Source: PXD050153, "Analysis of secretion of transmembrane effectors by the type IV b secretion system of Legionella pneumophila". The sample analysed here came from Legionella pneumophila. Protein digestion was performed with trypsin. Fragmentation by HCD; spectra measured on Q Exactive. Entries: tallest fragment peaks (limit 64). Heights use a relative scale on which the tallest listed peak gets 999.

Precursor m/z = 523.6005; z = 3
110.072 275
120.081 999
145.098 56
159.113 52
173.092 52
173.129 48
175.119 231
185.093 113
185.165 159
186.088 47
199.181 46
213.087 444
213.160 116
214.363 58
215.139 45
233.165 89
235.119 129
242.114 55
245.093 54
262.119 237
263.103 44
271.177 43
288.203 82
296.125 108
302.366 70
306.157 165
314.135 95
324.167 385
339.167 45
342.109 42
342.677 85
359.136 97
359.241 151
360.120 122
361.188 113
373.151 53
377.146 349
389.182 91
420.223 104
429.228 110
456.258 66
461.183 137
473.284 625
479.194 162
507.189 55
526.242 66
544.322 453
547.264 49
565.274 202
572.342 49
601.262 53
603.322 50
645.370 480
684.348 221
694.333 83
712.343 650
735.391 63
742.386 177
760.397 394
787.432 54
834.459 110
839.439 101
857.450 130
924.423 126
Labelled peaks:
  175.119 y1
  288.203 y2
  359.241 y3
  473.284 y4
  544.322 y5
  645.370 y6
  760.397 y7
  857.450 y8
  429.228 y8++
  324.167 b3
  565.274 b6
  712.343 b7
  924.423 b9
  271.177 y2-NH3
  456.258 y4-NH3
  742.386 y7-H2O
  839.439 y8-H2O
  420.223 y8-H2O++
  306.157 b3-H2O
  547.264 b6-H2O
  694.333 b7-H2O
  159.113 a2
  684.348 a7
  145.098 internal-TA-CO
  173.092 internal-TA
  185.093 internal-PS
  186.088 internal-AN
  213.087 internal-PD
  235.119 internal-HP
  242.114 internal-PSG
  296.125 internal-PDT-H2O
  314.135 internal-PDT
  389.182 internal-PSGF
  601.262 internal-PSGFPD
  110.072 imm H
  120.081 imm F
Call: SVHPSGFPDTANAIR, probability 99%
Mods: none
Theoretical neutral mass: 1567.7743 Da
Share of listed intensity explained: 74%
Residues whose order the peaks leave open: S1-H3, P4-G6